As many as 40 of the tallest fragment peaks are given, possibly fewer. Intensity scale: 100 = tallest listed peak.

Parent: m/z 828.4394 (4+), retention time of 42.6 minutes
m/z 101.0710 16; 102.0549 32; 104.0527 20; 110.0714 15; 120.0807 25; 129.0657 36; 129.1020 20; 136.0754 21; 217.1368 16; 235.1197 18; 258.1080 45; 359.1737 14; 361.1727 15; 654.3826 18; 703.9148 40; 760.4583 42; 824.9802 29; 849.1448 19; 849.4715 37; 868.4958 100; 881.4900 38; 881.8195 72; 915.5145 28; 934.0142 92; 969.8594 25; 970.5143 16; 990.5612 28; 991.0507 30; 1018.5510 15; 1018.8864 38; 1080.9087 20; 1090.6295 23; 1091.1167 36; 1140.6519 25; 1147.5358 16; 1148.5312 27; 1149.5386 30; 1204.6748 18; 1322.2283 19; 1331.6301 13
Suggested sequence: AGEFYTPHEVSLLMSEIVAAHLKDRQQIK
Reliability: 90%
Mods: none | Formula: C148H236N40O44S | Mass error: +3.2 ppm | Explained intensity: 73% | Bond coverage: 13 of 28 | Protein: site-specific DNA-methyltransferase (adenine-specific) (Amuc_1915, B2UNL2) | Residues: 184-212 | Neutral mass: 3309.728 Da | Order not fixed by the main ion series: A1-G2, F4-T6, E9-V10, S11-L12, A19-K29
Peak identities:
m/z 101.0710 16 = a2; 102.0549 32 = E immonium; 104.0527 20 = M immonium; 110.0714 15 = H immonium; 120.0807 25 = F immonium; 129.0657 36 = b2; 129.1020 20 = y1-H2O; 136.0754 21 = Y immonium; 217.1368 16 = ?; 235.1197 18 = int PH; 258.1080 45 = b3; 359.1737 14 = ?; 361.1727 15 = ?; 654.3826 18 = y11++; 703.9148 40 = y12++; 760.4583 42 = y13++; 824.9802 29 = y14++; 849.1448 19 = y22+++; 849.4715 37 = y22+++ isotope; 868.4958 100 = y15++; 881.4900 38 = y23+++; 881.8195 72 = y23+++ isotope; 915.5145 28 = ?; 934.0142 92 = y16++; 969.8594 25 = ?; 970.5143 16 = ?; 990.5612 28 = y17++; 991.0507 30 = ?; 1018.5510 15 = y26+++; 1018.8864 38 = y26+++ isotope; 1080.9087 20 = ?; 1090.6295 23 = y19++; 1091.1167 36 = ?; 1140.6519 25 = ?; 1147.5358 16 = ?; 1148.5312 27 = ?; 1149.5386 30 = ?; 1204.6748 18 = y21++; 1322.2283 19 = ?; 1331.6301 13 = b12

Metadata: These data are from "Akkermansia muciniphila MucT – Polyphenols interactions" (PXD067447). The sample was prepared from Akkermansia muciniphila ATCC BAA-835. Conditions of this sample: strain: MucT (ATCC BAA-835); material: cells; medium: basal medium; treatment: vehicle control; time: 21 h. Protein digestion was performed with trypsin. Instrument: Orbitrap Exploris 480; fragmentation: HCD.